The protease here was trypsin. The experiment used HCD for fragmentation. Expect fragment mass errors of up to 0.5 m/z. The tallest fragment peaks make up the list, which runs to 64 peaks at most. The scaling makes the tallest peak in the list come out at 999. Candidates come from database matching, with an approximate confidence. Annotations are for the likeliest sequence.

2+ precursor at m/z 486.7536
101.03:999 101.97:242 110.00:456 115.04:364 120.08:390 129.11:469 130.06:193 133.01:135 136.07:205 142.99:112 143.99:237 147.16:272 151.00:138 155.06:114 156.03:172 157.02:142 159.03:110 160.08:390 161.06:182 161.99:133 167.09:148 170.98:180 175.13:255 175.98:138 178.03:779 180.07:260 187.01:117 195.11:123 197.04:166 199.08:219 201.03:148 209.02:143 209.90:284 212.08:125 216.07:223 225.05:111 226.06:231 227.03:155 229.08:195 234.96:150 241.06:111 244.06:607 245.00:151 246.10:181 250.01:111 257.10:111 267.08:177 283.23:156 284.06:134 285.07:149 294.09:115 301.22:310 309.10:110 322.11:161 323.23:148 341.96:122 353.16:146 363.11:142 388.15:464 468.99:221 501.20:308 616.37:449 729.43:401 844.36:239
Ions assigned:
y1: 147.16
y3: 301.22
y4: 388.15
y5: 501.20
y6: 616.37
y7: 729.43
b2: 244.06
y1-H2O: 129.11
y3-H2O: 283.23
b2-H2O: 226.06
a2: 216.07
Call: AD(cam)IDISGPK
Certainty: possible
Next best: (cam)-ADIDISGPK (unlikely)